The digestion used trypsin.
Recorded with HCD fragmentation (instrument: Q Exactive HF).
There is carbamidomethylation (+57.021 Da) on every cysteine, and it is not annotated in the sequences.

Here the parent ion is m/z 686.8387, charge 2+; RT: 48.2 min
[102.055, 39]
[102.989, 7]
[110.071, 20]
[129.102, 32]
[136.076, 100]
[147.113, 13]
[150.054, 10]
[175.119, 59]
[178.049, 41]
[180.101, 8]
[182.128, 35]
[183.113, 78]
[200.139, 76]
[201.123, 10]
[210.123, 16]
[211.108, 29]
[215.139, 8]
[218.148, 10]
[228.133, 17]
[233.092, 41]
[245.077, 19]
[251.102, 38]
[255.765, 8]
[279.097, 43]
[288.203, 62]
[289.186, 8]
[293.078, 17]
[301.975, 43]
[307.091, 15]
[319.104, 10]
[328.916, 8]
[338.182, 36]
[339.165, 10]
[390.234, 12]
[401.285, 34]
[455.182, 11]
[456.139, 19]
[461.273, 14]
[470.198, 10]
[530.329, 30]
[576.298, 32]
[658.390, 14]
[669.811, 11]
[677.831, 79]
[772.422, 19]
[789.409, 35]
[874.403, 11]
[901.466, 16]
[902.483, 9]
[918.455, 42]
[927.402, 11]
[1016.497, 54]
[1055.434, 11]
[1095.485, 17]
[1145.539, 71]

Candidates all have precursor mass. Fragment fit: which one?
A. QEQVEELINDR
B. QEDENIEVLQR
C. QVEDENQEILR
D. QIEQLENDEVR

C, namely QVEDENQEILR. Ion matches (b and y): 1 for A, 1 for B, 10 for C and 1 for D.

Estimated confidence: secure
What each peak is:
y(1)	175.119
y(2)	288.203
y(3)	401.285
y(4)	530.329
y(5)	658.390
y(6)	772.422
y(7)	901.466
y(8)	1016.497
y(9)	1145.539
b(2)	228.133
b(2)-H2O	210.123
b(2)-NH3	211.108
b(3)-H2O	339.165
b(4)-NH3	455.182
a(2)	200.139
prec-H2O^2	677.831
E immonium	102.055